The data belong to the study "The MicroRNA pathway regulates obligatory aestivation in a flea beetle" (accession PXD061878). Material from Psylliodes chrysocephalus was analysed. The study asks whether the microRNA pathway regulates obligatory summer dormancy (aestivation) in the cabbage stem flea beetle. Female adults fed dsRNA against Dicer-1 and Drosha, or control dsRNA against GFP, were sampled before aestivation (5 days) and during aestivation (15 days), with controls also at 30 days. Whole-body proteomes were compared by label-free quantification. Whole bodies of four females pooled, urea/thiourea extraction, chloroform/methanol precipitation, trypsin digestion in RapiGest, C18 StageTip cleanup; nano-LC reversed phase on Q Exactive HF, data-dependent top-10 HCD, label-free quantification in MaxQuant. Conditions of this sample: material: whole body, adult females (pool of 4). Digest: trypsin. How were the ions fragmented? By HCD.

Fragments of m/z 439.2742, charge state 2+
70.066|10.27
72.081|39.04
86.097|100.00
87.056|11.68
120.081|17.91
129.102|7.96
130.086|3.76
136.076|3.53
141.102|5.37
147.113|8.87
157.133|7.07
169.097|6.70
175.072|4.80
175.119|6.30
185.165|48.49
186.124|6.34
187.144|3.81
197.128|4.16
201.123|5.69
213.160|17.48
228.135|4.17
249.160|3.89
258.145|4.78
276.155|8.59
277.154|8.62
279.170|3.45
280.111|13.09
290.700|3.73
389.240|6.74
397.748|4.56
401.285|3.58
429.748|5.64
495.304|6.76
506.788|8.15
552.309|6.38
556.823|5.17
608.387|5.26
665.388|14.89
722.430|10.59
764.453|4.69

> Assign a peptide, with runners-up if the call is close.
1. IVLYIEK: 99%

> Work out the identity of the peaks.
72.081 [immonium V], 86.097 [immonium L/I], 129.102 [y1-H2O], 130.086 [y1-NH3], 136.076 [immonium Y], 147.113 [y1], 185.165 [a2], 213.160 [b2], 249.160 [internal LY-CO], 258.145 [y2-H2O], 276.155 [y2], 277.154 [internal LY], 389.240 [y3], 552.309 [y4], 665.388 [y5], 764.453 [y6]

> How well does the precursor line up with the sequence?
With a calculated m/z of 439.2733, the error comes to +2.0 ppm.